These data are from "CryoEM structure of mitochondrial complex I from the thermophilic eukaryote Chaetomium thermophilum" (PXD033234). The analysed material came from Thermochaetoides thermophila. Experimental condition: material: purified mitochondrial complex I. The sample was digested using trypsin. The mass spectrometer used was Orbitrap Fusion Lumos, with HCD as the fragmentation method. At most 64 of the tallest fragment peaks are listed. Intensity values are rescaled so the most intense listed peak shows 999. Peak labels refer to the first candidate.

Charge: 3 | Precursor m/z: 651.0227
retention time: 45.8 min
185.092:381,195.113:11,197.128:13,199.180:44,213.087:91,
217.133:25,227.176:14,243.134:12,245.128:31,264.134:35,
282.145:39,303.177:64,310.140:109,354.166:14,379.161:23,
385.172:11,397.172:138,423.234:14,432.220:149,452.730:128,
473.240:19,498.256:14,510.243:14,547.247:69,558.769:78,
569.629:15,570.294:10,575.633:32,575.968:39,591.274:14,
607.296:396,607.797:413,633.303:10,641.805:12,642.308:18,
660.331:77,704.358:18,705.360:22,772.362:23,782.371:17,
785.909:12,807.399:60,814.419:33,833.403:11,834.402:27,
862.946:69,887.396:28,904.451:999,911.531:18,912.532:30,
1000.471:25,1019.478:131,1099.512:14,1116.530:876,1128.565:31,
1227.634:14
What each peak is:
423.23 → y3+
772.36 → y6+
887.40 → y7+
1000.47 → y8+
1128.57 → y9+
1227.63 → y10+
785.91 → y13++
814.42 → y14++
862.95 → y15++
575.63 → y15+++
227.18 → b2+
199.18 → a2+
575.97 → y15+++ M+1
Proposed sequence: LLPGTELVKLDYADFTR
How sure: good
Precursor mass error: +0.0 ppm
Share of listed intensity explained: 8%
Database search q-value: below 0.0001
Taxon: Chaetomium thermophilum
Precursor neutral mass: 1950.046 Da
Order not fixed by the main ion series: T5-L7, Y12-D14, F15-R17